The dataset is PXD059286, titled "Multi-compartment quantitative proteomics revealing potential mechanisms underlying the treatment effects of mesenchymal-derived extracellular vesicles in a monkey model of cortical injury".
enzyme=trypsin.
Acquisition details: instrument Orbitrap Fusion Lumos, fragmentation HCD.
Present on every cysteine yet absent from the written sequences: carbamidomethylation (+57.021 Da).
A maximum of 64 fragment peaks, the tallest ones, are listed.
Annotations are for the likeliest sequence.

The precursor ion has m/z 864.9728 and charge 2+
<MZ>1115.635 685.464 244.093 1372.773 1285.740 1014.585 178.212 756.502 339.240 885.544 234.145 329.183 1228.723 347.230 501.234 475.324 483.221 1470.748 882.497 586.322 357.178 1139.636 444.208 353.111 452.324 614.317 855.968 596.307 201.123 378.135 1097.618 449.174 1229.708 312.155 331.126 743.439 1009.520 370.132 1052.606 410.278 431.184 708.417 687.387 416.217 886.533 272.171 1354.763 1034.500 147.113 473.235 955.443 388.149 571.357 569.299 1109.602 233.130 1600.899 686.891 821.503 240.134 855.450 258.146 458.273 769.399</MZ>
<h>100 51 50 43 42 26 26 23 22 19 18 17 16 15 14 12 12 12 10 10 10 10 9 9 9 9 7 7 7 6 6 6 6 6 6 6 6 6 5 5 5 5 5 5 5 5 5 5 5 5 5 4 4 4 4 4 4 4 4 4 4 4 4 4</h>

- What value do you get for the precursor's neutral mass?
  Using (m/z − 1.00728) × 2, the mass is 1727.931 Da.

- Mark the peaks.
  147.113 y1, 201.123 int LS, 234.145 y2, 240.134 int LSG-H2O, 244.093 b3, 258.146 int LSG, 329.183 a4, 339.240 int PLK, 347.230 y3, 357.178 b4, 410.278 int APLK, 416.217 a5, 444.208 b5, 452.324 int PLKL, 473.235 a6, 475.324 y4, 483.221 b6-H2O, 501.234 b6, 586.322 a7, 596.307 b7-H2O, 614.317 b7, 685.464 y6, 686.891 y13++, 687.387 y13++ iso1, 743.439 y14++, 756.502 y7, 855.968 precursor-H2O++, 885.544 y8, 955.443 b10-H2O, 1014.585 y9, 1097.618 y10-H2O, 1115.635 y10, 1228.723 y11, 1285.740 y12, 1354.763 y13-H2O, 1372.773 y13, 1600.899 y15

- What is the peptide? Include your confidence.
  GADLSGITEEAPLKLSK
How sure: 99%

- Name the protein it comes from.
  Alpha-1-antitrypsin (SERPINA1, F6U0C8), residues 379 to 395; number of other genes with the same peptide: 1.